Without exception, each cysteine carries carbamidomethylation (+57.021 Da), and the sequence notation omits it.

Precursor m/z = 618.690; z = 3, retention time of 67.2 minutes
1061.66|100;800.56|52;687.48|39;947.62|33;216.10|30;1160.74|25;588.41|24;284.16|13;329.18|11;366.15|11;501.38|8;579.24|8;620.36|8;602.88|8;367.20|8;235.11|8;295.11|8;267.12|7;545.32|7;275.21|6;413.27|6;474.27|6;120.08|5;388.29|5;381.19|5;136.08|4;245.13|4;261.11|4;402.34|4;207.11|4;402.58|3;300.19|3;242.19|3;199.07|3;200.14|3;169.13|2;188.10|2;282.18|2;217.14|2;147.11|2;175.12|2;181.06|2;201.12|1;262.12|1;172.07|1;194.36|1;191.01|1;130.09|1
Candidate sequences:
* TNIMYAVNFLVSLLKK, 0.99
Cleavages seen: 12 of 15
Order taken from the database: T1-N2, M4-A6
Fragment ions:
ion	m/z
y1 +K	147.11
y2 +K	275.21
y3 +L	388.29
y4 +L	501.38
y5 +S	588.41
y6 +V	687.48
y7 +L	800.56
y8 +F	947.62
y9 +N	1061.66
y10 +V	1160.74
b2 +TN	216.10
b3 +I	329.18
y1-NH3	130.09
b2-NH3	199.07
a2	188.10
internal-SL	201.12
internal-YA-CO	207.11
internal-IM-CO	217.14
internal-YA	235.11
internal-LK	242.19
internal-IM	245.13
internal-NF	262.12
internal-MY-CO	267.12
internal-LVS-H2O	282.18
internal-MY	295.11
internal-LVS	300.19
internal-MYA	366.15
internal-VNFL	474.27
imm(F)	120.08
imm(Y)	136.08

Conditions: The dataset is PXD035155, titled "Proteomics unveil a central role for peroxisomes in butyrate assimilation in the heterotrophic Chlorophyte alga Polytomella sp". Source organism: Polytomella sp. SAG 198.80. Sample conditions: strain: SAG 198.80; material: cells; medium: HBP medium with butyrate (1 gC/L); time: exponential growth phase. The proteins underwent trypsin digestion. The peptides were measured on Q Exactive HF.